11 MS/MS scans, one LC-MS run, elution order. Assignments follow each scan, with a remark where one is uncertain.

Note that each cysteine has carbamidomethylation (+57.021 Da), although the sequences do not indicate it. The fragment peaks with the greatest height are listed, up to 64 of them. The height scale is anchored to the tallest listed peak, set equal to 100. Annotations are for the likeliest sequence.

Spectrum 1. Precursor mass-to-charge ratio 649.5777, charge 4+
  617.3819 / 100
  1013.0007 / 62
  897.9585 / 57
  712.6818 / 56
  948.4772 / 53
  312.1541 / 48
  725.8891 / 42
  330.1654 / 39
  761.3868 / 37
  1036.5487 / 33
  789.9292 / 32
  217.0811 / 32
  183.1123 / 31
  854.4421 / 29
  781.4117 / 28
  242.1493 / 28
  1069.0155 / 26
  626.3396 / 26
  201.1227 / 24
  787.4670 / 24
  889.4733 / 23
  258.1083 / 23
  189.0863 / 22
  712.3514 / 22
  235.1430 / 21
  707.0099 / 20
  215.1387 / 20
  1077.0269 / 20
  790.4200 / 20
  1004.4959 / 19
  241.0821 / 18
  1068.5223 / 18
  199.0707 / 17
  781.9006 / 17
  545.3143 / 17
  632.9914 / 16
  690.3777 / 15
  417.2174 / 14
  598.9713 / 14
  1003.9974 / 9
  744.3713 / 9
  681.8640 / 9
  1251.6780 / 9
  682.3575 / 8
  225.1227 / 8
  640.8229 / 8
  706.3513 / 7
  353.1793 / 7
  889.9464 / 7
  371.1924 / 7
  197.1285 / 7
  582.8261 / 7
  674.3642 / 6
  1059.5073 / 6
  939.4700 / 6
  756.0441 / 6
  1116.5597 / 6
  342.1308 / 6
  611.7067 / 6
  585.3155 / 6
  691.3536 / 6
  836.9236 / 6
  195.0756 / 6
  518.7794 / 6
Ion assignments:
417.2174 → y3 +QNR
545.3143 → y4 +K
674.3642 → y5 +E
761.3868 → y6 +S
889.4733 → y7 +K
1036.5487 → y8 +F
518.7794 → y8++
582.8261 → y9++ +K
1251.6780 → y10 +S
626.3396 → y10++
690.3777 → y11++ +Q
725.8891 → y12++ +A
789.9292 → y13++ +Q
854.4421 → y14++ +E
897.9585 → y15++ +S
598.9713 → y15+++
948.4772 → y16++ +T
1013.0007 → y17++ +E
1077.0269 → y18++ +Q
756.0441 → y19+++ +L
201.1227 → b2 +LS
330.1654 → b3 +E
744.3713 → y6-NH3
681.8640 → y11-NH3++
781.4117 → y13-NH3++
939.4700 → y16-H2O++
1003.9974 → y17-H2O++
1004.4959 → y17-NH3++
1068.5223 → y18-NH3++
183.1123 → b2-H2O
312.1541 → b3-H2O
189.0863 → int. TS
199.0707 → int. SE-H2O
217.0811 → int. SE
242.1493 → int. LQ
258.1083 → int. QE
353.1793 → int. ELQ-H2O
371.1924 → int. ELQ
1069.0155 → y18-NH3++ iso1
Potential peptides:
* LSELQETSEQAQSKFKSEKQNR, 0.99
Calculated mass: 2594.2936 Da

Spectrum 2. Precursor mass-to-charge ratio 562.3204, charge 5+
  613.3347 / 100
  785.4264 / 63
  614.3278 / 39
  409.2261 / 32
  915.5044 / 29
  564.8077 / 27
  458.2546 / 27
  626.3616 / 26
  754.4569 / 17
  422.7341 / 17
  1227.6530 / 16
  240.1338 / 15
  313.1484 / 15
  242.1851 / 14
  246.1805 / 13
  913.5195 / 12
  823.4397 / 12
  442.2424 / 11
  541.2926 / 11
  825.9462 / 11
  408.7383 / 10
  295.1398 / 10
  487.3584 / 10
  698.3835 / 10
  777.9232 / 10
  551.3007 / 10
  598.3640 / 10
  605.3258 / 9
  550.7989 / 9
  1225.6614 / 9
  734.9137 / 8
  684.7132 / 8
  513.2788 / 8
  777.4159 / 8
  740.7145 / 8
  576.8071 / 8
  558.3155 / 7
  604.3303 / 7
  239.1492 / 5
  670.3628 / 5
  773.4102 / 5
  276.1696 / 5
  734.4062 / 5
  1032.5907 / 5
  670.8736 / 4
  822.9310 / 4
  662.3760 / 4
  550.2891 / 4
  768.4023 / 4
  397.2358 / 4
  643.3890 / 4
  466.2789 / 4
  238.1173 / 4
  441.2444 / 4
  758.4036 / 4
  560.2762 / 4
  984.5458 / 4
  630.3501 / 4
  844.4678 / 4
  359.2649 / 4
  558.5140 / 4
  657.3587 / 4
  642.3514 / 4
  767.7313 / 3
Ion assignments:
560.2762 → y4
785.4264 → y6 +PK
913.5195 → y7 +K
564.8077 → y9++ +SQ
1225.6614 → y10 +P
613.3347 → y10++
409.2261 → y10+++
698.3835 → y12++ +GL
777.4159 → y14++ +SA
825.9462 → y15++ +P
823.4397 → y23+++
242.1851 → b2 +LK
734.9137 → b15++
670.3628 → y5-H2O
768.4023 → y6-NH3
604.3303 → y10-H2O++
662.3760 → b13-NH3++
558.5140 → precursor-H2O^5
295.1398 → int. PSQ-H2O
313.1484 → int. PSQ
441.2444 → int. PSQK
777.9232 → y14++ iso1
Potential peptides:
* LKPPTLIHGQAPSAGLPSQKPKEQQR selected as M+1, 0.90
Calculated mass: 2805.5613 Da

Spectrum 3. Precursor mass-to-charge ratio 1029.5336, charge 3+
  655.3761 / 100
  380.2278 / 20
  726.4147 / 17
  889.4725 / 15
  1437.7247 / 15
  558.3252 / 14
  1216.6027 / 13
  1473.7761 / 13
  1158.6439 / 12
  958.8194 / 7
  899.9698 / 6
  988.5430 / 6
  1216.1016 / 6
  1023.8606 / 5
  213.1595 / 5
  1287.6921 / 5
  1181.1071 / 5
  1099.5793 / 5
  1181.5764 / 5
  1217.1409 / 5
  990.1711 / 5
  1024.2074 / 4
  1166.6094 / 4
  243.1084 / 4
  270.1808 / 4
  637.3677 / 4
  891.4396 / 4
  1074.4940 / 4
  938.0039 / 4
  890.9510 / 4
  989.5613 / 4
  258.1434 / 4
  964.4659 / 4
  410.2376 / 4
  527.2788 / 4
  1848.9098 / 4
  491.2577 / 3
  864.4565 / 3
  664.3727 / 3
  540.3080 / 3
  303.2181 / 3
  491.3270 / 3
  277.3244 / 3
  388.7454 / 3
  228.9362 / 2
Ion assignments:
558.3252 → y5
655.3761 → y6 +P
726.4147 → y7 +A
889.4725 → y8 +Y
988.5430 → y9 +V
1158.6439 → y11 +GL
1287.6921 → y12 +E
1473.7761 → y13 +W
213.1595 → b2 +VI
270.1808 → b3 +G
899.9698 → b16++
964.4659 → b17++ +E
1216.1016 → b22++
258.1434 → y2-H2O
540.3080 → y5-H2O
637.3677 → y6-H2O
864.4565 → y16-H2O++
890.9510 → b16-H2O++
891.4396 → b16-NH3++
243.1084 → int. NQ
380.2278 → int. PPGK
1216.6027 → b22++ iso1
Potential peptides:
* VIGANKNQEEEKSGKWEGLVYAPPGKEK selected as M+1, 0.50
* VIGAN[Deamidated]KNQEEEKSGKWEGLVYAPPGKEK, 0.15
* VIGANKN[Deamidated]QEEEKSGKWEGLVYAPPGKEK, 0.15
* VIGANKNQ[Deamidated]EEEKSGKWEGLVYAPPGKEK, 0.05

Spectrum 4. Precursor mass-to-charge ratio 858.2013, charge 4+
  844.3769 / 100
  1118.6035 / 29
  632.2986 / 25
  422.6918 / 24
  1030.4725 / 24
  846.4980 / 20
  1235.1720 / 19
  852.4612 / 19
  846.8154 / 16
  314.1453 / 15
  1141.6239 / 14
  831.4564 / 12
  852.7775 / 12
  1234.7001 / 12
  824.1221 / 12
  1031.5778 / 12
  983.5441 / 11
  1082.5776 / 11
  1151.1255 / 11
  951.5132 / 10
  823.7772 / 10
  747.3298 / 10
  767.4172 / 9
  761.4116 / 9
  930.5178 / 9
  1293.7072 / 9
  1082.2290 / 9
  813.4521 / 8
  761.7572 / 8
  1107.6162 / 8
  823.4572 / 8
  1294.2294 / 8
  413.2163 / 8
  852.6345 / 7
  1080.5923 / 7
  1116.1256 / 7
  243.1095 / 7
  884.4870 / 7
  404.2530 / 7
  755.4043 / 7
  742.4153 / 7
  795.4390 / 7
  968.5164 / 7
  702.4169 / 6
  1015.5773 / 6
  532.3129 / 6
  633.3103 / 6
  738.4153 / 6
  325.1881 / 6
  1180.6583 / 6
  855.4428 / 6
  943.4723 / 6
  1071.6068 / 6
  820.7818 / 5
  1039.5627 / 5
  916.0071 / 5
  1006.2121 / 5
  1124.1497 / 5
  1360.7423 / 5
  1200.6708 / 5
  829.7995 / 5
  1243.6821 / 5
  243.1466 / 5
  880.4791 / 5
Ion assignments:
632.2986 → y6
747.3298 → y7 +D
844.3769 → y8 +P
422.6918 → y8++
1030.4725 → y10 +SV
968.5164 → y28+++
1006.2121 → y29+++ +I
243.1095 → b3 +NAG
314.1453 → b4 +A
413.2163 → b5 +V
1180.6583 → b13
1071.6068 → b21++
738.4153 → b22+++ +A
767.4172 → b23+++ +S
1243.6821 → b25++ +VS
1141.6239 → b23-H2O++
1235.1720 → b25-NH3++
243.1466 → int. KN
Potential peptides:
* NAGAVIGKGGKNIKALRTDYNASVSVPDSSGPER selected as M+1, 0.50
* NAGAVIGKGGKN[Deamidated]IKALRTDYNASVSVPDSSGPER, 0.20
* NAGAVIGKGGKNIKALRTDYN[Deamidated]ASVSVPDSSGPER, 0.15

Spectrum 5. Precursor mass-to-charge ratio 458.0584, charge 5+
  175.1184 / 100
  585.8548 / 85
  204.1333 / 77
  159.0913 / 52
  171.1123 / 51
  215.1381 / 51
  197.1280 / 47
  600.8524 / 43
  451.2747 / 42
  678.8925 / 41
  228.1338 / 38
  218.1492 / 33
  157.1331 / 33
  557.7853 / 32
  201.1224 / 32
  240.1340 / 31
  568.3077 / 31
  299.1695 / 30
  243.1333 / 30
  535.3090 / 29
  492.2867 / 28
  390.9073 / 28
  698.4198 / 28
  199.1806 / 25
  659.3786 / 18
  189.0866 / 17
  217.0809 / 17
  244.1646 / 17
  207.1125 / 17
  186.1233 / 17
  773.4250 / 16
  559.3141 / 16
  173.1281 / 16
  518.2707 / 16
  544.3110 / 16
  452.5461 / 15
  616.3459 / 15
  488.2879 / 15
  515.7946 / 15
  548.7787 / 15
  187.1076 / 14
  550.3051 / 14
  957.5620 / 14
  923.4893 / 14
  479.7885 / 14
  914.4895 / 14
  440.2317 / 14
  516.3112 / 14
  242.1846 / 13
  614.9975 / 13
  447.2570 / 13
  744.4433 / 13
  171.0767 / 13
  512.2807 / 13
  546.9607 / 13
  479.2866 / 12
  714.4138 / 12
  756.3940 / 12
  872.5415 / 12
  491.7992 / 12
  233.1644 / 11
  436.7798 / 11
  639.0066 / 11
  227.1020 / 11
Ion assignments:
175.1184 → y1 +R
488.2879 → y4 +NAK
616.3459 → y5 +Q
744.4433 → y6 +K
872.5415 → y7 +K
436.7798 → y7++
585.8548 → y10++ +GIQ
390.9073 → y10+++
678.8925 → y11++ +W
714.4138 → y12++ +A
492.2867 → y8-NH3++
299.1695 → int. AVQ
159.0913 → W immonium
Potential peptides:
* AAVQFLNNAWGIQKKQNAKR selected as M+1, 0.90
Calculated mass: 2284.2553 Da

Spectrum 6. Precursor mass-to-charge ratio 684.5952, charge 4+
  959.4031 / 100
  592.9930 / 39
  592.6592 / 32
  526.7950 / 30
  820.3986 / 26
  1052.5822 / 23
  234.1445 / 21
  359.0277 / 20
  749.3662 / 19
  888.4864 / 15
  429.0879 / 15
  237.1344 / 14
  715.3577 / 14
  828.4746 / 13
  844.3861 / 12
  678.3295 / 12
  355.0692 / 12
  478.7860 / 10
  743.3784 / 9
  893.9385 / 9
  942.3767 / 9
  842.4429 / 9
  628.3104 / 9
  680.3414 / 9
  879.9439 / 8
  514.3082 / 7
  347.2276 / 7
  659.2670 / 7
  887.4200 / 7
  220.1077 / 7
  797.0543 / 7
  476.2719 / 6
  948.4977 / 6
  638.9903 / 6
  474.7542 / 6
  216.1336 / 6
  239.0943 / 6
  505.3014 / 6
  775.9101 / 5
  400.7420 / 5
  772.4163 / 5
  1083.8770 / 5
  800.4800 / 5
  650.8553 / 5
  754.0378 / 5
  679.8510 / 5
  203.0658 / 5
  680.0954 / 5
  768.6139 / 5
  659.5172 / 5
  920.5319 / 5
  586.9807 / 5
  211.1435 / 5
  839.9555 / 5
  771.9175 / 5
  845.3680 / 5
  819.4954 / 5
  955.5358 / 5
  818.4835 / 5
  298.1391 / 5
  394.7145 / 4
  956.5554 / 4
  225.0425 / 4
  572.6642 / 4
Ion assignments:
234.1445 → y2 +SK
347.2276 → y3 +L
476.2719 → y4 +E
678.3295 → y6 +SD
749.3662 → y7 +A
820.3986 → y8 +A
948.4977 → y9 +K
474.7542 → y9++
775.9101 → y14++
839.9555 → y15++ +K
888.4864 → y16++ +P
592.6592 → y16+++
628.3104 → b5
844.3861 → b7 +SE
959.4031 → b8 +D
893.9385 → b15++
638.9903 → b16+++ +K
715.3577 → b19+++ +AAS
216.1336 → y2-H2O
942.3767 → b8-NH3
679.8510 → precursor-H2O++++
680.0954 → precursor-NH3++++
203.0658 → int. SD
592.9930 → y16+++ iso1
680.3414 → precursor-NH3++++ iso1
Potential peptides:
* REVENSEDPKFREAVKAASDELSK selected as M+1, 0.90
Calculated mass: 2733.3570 Da

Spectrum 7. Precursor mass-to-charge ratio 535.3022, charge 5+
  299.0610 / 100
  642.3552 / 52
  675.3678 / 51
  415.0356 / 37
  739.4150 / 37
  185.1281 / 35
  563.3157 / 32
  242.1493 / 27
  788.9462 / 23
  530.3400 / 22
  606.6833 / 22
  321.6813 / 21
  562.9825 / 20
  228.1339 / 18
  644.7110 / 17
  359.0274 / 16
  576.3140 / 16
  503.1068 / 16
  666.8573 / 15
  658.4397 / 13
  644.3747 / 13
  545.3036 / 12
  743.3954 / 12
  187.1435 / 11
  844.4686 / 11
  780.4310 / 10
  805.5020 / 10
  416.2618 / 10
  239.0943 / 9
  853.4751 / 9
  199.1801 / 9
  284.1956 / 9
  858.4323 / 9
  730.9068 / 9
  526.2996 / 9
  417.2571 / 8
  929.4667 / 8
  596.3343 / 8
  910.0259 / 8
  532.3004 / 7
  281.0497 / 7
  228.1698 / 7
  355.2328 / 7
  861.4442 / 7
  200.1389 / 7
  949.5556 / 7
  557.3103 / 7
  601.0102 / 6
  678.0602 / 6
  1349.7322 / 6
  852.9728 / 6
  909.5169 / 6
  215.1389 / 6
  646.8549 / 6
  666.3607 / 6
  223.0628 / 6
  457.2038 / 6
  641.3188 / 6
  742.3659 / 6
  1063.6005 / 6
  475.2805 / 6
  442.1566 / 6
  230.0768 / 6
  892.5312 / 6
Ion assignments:
417.2571 → y3 +NRK
530.3400 → y4 +L
658.4397 → y5 +K
805.5020 → y6 +F
892.5312 → y7 +S
949.5556 → y8 +G
475.2805 → y8++
1063.6005 → y9 +N
532.3004 → y9++
596.3343 → y11++ +GA
646.8549 → y12++ +T
1349.7322 → y13 +G
675.3678 → y13++
739.4150 → y14++ +K
788.9462 → y15++ +V
852.9728 → y16++ +Q
909.5169 → y17++ +L
606.6833 → y17+++
644.3747 → y18+++ +L
678.0602 → y19+++ +T
185.1281 → b2 +AL
284.1956 → b3 +V
526.2996 → b5 +QN
641.3188 → b6 +D
742.3659 → b7 +T
666.3607 → y13-H2O++
666.8573 → y13-NH3++
730.9068 → y14-NH3++
780.4310 → y15-NH3++
844.4686 → y16-NH3++
853.4751 → b17-H2O++
187.1435 → int. TL-CO
200.1389 → int. VQ-CO
215.1389 → int. TL
228.1339 → int. VQ
228.1698 → int. VK
230.0768 → int. ND
242.1493 → int. LQ
355.2328 → int. LLQ
457.2038 → int. VQND
644.7110 → y18+++ iso1
910.0259 → y17++ iso1
Potential peptides:
* ALVQNDTLLQVKGTGANGSFKLNRK, 0.99
Calculated mass: 2671.4769 Da
Probably mixed in: GKGFSVVADTPELQR, charge 3, m/z 535.29; its peaks: y3 416.2618, y4 545.3036, b6 576.3140, y5 642.3552, y7 858.4323, b9 861.4442, y8 929.4667

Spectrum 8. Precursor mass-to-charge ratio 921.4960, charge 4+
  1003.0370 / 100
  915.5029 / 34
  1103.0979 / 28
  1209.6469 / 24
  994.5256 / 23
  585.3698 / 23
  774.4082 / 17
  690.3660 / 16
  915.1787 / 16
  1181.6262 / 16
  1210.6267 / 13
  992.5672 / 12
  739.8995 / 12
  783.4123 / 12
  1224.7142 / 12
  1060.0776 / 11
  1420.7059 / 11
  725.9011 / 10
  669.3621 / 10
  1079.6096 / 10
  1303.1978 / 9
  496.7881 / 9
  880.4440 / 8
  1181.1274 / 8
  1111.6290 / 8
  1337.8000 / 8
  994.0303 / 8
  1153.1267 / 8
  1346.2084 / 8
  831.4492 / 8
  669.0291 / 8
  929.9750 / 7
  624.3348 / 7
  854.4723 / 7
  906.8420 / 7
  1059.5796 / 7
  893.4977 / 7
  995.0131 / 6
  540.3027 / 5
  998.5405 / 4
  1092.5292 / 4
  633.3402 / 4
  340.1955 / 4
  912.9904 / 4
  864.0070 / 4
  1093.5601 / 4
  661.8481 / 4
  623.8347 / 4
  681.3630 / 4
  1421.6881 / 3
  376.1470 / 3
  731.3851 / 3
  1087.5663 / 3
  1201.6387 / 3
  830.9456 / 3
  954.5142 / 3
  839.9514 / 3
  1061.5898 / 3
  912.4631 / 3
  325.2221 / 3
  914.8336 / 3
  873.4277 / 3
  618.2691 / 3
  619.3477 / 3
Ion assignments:
585.3698 → y5
994.5256 → y10
954.5142 → y18++
1003.0370 → y19++ +P
669.0291 → y19+++
1059.5796 → y20++ +I
1103.0979 → y21++ +S
1181.1274 → y23++ +GV
1209.6469 → y24++ +G
1346.2084 → y26++ +SW
325.2221 → b3 +KPV
893.4977 → b8
992.5672 → b9 +V
496.7881 → b9++
1079.6096 → b10 +S
540.3027 → b10++
633.3402 → b11++ +W
661.8481 → b12++ +G
690.3660 → b13++ +G
739.8995 → b14++ +V
783.4123 → b15++ +S
839.9514 → b16++ +I
994.0303 → y19-H2O++
1061.5898 → b10-H2O
624.3348 → b11-H2O++
681.3630 → b13-H2O++
731.3851 → b14-NH3++
774.4082 → b15-H2O++
830.9456 → b16-H2O++
831.4492 → b16-NH3++
340.1955 → int. PNK
669.3621 → y19+++ iso1
1060.0776 → y20++ iso1
1181.6262 → y23++ iso1
Potential peptides:
* KPVKHTAMVSWGGVSIPNSPFRVNVGAGSHPNKVK, 0.90
Calculated mass: 3681.9678 Da

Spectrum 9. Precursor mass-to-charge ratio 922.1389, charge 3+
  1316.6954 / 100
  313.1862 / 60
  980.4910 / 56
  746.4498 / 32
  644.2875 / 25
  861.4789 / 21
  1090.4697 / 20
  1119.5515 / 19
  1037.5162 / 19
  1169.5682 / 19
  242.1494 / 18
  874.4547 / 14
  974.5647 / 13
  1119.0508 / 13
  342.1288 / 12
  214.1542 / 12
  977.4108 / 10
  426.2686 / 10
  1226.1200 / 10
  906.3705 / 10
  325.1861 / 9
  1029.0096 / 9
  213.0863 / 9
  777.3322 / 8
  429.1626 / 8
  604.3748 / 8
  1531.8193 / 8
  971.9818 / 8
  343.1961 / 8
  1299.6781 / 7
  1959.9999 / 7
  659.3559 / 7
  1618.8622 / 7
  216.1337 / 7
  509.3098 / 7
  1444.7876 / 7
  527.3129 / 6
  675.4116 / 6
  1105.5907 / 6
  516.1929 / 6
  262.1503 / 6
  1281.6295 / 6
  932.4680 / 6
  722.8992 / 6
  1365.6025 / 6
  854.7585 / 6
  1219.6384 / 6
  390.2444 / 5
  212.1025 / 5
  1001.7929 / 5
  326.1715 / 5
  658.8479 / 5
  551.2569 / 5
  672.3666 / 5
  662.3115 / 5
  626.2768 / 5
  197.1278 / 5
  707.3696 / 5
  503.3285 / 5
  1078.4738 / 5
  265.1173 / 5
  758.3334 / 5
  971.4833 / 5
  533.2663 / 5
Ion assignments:
262.1503 → y2 +SR
390.2444 → y3 +K
503.3285 → y4 +L
604.3748 → y5 +T
675.4116 → y6 +A
746.4498 → y7 +A
861.4789 → y8 +D
974.5647 → y9 +I
1105.5907 → y10 +M
1219.6384 → y11 +N
1316.6954 → y12 +P
658.8479 → y12++
1444.7876 → y13 +K
722.8992 → y13++
1531.8193 → y14 +S
1618.8622 → y15 +S
874.4547 → y16++ +E
1959.9999 → y18 +PD
980.4910 → y18++
1037.5162 → y19++ +N
1119.0508 → y20++ +Y
1169.5682 → y21++ +T
1226.1200 → y22++ +L
313.1862 → b3 +AIQ
426.2686 → b4 +L
527.3129 → b5 +T
1299.6781 → y12-NH3
971.4833 → y18-H2O++
971.9818 → y18-NH3++
1029.0096 → y19-NH3++
1281.6295 → y23-NH3++
509.3098 → b5-H2O
672.3666 → b6-H2O
212.1025 → int. NP
213.0863 → int. PD
214.1542 → int. IQ-CO
216.1337 → int. SK
242.1494 → int. IQ
265.1173 → int. TY
325.1861 → int. QLT-H2O
342.1288 → int. PDE
343.1961 → int. QLT
429.1626 → int. PDES
516.1929 → int. PDESS
644.2875 → int. PDESSK
1119.5515 → y20++ iso1
Potential peptides:
* AIQLTYNPDESSKPNMIDAATLKSR selected as M+1, 0.90
Calculated mass: 2762.3909 Da

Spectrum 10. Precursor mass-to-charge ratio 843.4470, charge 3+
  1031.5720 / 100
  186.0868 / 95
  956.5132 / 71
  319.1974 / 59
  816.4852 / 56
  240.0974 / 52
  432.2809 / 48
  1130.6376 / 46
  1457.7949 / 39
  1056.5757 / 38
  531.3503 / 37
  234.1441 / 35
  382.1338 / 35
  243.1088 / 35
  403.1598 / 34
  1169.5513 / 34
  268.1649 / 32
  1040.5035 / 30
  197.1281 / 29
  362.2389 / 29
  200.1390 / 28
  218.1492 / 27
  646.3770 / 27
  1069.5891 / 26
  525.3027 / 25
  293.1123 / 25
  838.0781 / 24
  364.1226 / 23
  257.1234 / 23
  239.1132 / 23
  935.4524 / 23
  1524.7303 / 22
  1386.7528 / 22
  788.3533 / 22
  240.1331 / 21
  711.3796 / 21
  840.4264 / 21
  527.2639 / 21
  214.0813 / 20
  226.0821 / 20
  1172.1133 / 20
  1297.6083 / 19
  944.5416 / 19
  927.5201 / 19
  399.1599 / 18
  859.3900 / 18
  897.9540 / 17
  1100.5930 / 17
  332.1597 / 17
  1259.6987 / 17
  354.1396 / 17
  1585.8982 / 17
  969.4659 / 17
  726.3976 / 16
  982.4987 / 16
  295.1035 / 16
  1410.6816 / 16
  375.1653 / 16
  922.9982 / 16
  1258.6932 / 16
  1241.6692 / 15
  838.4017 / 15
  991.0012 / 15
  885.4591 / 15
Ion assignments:
218.1492 → y2 +AK
319.1974 → y3 +T
432.2809 → y4 +L
531.3503 → y5 +V
646.3770 → y6 +D
816.4852 → y8 +GL
944.5416 → y9 +Q
1031.5720 → y10 +S
1130.6376 → y11 +V
1258.6932 → y12 +Q
1386.7528 → y13 +Q
1457.7949 → y14 +A
1585.8982 → y15 +K
922.9982 → y17++ +MQ
1056.5757 → y20++ +PVA
1172.1133 → y23++ +GSS
186.0868 → b2 +GQ
243.1088 → b3 +G
200.1390 → y2-H2O
927.5201 → y9-NH3
1241.6692 → y12-NH3
226.0821 → b3-NH3
399.1599 → b5-H2O
527.2639 → b11-H2O++
1040.5035 → b21-NH3++
197.1281 → int. PV
257.1234 → int. QQ
268.1649 → int. PVA
1259.6987 → y12 iso1
Potential peptides:
* GQGSSPVAMQKAQQVSQGLDVLTAK, 0.90
Calculated mass: 2527.3064 Da

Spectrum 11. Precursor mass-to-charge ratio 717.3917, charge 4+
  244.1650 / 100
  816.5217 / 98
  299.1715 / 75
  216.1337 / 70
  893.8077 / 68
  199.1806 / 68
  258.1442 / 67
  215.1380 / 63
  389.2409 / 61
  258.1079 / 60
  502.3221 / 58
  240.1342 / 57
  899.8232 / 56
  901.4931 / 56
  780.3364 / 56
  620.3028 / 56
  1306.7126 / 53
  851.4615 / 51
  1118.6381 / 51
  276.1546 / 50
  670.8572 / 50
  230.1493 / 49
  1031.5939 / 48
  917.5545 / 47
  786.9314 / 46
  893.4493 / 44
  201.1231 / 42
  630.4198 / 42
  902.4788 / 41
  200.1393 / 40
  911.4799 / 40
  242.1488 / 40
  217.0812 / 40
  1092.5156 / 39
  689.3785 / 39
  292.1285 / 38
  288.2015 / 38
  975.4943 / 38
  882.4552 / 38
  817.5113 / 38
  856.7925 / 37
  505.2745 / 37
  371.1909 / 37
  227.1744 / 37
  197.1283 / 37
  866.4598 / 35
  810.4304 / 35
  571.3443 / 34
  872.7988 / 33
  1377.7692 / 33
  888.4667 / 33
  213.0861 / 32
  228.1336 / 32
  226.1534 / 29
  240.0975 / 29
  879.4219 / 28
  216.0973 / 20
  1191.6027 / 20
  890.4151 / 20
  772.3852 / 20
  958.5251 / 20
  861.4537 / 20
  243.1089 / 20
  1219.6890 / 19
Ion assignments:
276.1546 → y2 +EK
389.2409 → y3 +L
502.3221 → y4 +L
630.4198 → y5 +K
816.5217 → y7 +VS
917.5545 → y8 +T
1031.5939 → y9 +N
1118.6381 → y10 +S
1219.6890 → y11 +T
1306.7126 → y12 +S
1377.7692 → y13 +A
689.3785 → y13++
856.7925 → y23+++
299.1715 → b3 +GIQ
975.4943 → b18++
258.1442 → y2-H2O
866.4598 → b16-NH3++
Potential peptides:
* GIQNDLTKLSKYQASTSNTVSKLLEK, 0.90
Calculated mass: 2865.5448 Da

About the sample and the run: Taxon: Homo sapiens. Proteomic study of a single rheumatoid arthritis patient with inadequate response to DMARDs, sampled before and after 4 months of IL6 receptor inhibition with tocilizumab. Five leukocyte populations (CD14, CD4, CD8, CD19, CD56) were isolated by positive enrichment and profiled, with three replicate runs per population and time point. Experimental condition: clinical group: rheumatoid arthritis; material: CD14+ monocytes; method: LC-MS/MS Q Exactive. Protein cleavage by trypsin. The peptide ions were fragmented by HCD.